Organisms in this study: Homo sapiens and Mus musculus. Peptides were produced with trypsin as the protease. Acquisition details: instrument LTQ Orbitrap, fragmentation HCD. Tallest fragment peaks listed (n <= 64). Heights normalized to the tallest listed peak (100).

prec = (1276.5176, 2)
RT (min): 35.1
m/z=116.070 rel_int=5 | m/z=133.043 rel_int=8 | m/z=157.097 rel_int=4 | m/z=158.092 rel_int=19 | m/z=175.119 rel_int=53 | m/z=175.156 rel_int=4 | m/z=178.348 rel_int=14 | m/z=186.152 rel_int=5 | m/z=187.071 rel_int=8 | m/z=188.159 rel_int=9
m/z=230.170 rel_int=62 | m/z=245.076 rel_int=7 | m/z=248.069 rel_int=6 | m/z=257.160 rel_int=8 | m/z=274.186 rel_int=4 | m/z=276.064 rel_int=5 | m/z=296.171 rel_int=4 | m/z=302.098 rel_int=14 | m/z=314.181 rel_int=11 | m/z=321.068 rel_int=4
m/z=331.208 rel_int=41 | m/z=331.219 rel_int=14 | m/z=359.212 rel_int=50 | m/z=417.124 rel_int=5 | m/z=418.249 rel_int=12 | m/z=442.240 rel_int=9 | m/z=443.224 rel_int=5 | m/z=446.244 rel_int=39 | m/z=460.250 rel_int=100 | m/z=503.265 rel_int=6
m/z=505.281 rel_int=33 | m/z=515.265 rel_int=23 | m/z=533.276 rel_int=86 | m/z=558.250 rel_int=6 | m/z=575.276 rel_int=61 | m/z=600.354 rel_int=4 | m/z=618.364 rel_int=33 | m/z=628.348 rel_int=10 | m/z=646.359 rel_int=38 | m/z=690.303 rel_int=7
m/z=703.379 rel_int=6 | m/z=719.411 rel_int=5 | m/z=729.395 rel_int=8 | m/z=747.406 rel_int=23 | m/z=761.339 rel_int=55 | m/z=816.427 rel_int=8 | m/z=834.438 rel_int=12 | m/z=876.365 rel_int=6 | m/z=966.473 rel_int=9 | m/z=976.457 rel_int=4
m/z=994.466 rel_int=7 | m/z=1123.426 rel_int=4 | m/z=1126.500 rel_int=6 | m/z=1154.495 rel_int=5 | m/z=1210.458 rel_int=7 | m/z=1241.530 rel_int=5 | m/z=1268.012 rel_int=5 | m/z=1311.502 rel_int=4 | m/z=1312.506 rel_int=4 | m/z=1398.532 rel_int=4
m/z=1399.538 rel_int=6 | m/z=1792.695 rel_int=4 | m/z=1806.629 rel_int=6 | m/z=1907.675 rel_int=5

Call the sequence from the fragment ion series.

From precursor m/z 1276.5176 and charge 2+, the neutral mass comes to 2551.021 Da.

y series (read from the C-terminus; start 19.018, water plus a proton):
y1 175.119: +156.101 = R
y2 274.186: +99.067 = V
y3 331.208: +57.022 = G
y4 460.250: +129.042 = E
y5 575.276: +115.026 = D
y6 690.303: +115.027 = D
y7 761.339: +71.036 = A
y8 876.365: +115.026 = D
y10 1123.426: +247.061 = tentatively C(+57.02) + S, order unknown
y11 1210.458: +87.032 = S
y12 1311.502: +101.044 = T
y13 1398.532: +87.030 = S
Gap from the last y ion to MH+: 1153.50 = a gap (residues unknown)

Stepping through the b ions from the N-terminus, beginning from a proton (1.007):
b1 359.212: +358.205 = E with the terminal +229.16
b2 446.244: +87.032 = S
b3 533.276: +87.032 = S
b4 646.359: +113.083 = L/I
b5 747.406: +101.047 = T
b6 834.438: +87.032 = S
b7 994.466: +160.028 = C(+57.02)
b8 1154.495: +160.029 = C(+57.02)
b9 1241.530: +87.035 = S

Putting the steps together: [TMT6plex]-ESSLTSC[Carbamidomethyl]C[Carbamidomethyl]STS[247.061 Da]DADDEGVR. This is not a full sequence. L = Leu or Ile.

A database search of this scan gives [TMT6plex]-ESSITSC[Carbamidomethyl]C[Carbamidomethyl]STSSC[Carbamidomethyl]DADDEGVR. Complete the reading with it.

SC[Carbamidomethyl] accounts for the 247.061 gap (calc. 247.063).
Its calculated mass is 2551.031 Da, and the precursor gives 2551.021.

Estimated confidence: 0.99
Identified fragments: Imm-C(cam) = 133.043, internal GV = 157.097, y1-NH3 = 158.092, y1 = 175.119, internal DA = 187.071, cleaved tag = 230.170, internal DE = 245.076, internal SC[Carbamidomethyl] = 248.069, y2-NH3 = 257.160, y2 = 274.186, internal C[Carbamidomethyl]D = 276.064, internal DAD = 302.098, y3-NH3 = 314.181, internal C[Carbamidomethyl]C[Carbamidomethyl] = 321.068, y3 = 331.208, a1 = 331.219, b1 = 359.212, internal DADD = 417.124, a2 = 418.249, y4-H2O = 442.240, y4-NH3 = 443.224, b2 = 446.244, y4 = 460.250, a3 = 505.281, b3-H2O = 515.265, b3 = 533.276, y5-NH3 = 558.250, y5 = 575.276, a4 = 618.364, b4-H2O = 628.348, b4 = 646.359, y6 = 690.303, a5 = 719.411, b5-H2O = 729.395, b5 = 747.406, y7 = 761.339, b6-H2O = 816.427, b6 = 834.438, y8 = 876.365, a7 = 966.473, b7-H2O = 976.457, b7 = 994.466, y10 = 1123.426, a8 = 1126.500, b8 = 1154.495, y11 = 1210.458, b9 = 1241.530, p-NH3²⁺ = 1268.012, y12 = 1311.502, y12 isotope = 1312.506, y13 = 1398.532, y13 isotope = 1399.538